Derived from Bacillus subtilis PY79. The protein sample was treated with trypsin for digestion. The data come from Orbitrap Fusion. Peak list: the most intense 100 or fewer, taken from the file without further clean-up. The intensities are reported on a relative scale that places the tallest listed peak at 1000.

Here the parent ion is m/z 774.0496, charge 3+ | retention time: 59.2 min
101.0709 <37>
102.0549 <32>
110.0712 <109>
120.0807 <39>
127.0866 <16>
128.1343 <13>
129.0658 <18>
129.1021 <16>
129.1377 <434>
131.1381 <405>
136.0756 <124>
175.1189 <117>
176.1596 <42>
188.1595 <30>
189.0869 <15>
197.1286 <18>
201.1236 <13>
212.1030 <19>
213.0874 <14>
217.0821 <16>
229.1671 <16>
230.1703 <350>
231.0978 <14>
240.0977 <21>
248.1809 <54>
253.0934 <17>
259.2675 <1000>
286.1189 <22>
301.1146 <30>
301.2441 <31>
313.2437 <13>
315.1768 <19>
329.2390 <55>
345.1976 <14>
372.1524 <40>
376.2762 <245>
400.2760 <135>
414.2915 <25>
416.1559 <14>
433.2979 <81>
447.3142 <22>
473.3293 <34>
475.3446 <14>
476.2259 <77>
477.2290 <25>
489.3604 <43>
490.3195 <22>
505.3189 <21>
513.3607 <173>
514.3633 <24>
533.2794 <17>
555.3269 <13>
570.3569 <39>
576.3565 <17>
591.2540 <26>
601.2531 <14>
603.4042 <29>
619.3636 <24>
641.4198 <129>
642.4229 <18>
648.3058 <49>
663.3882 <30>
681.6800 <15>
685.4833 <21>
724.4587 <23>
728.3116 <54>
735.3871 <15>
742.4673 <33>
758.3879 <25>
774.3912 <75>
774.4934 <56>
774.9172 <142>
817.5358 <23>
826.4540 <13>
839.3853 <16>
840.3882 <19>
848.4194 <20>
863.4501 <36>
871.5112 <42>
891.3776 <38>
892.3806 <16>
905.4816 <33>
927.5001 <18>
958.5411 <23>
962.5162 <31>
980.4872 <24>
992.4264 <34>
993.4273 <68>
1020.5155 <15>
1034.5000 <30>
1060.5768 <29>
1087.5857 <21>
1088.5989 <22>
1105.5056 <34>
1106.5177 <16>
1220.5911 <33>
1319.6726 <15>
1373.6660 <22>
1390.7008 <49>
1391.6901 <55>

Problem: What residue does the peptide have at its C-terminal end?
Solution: Arginine, R.

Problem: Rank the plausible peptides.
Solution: {"(tmt)-VAIQTESEQITYHDWDR": "99%"}

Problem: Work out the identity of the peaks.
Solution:
ion	m/z
immonium Q	101.0709
immonium E	102.0549
immonium H	110.0712
tag reporter	128.1343
tag reporter	129.1377
tag reporter	131.1381
immonium Y	136.0756
y1	175.1189
whole tag	230.1703
a1	301.2441
b1	329.2390
b2	400.2760
int YHD	416.1559
y3	476.2259
y3 M+1	477.2290
b3	513.3607
b3 M+1	514.3633
y4	591.2540
b4	641.4198
b4 M+1	642.4229
b5-18	724.4587
y5	728.3116
b5	742.4673
b6	871.5112
y6	891.3776
y6 M+1	892.3806
b7	958.5411
y7	992.4264
b8	1087.5857
y8	1105.5056
y8 M+1	1106.5177

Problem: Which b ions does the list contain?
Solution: b1, b2, b3, b4, b5, b6, b7 and b8.

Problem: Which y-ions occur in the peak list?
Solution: y1, y3, y4, y5, y6, y7 and y8.

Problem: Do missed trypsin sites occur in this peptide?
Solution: No.

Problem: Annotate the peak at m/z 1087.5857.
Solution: For m/z 1087.5857, the assignment is b8: the first 8 residues (VAIQTESE), charge 1+.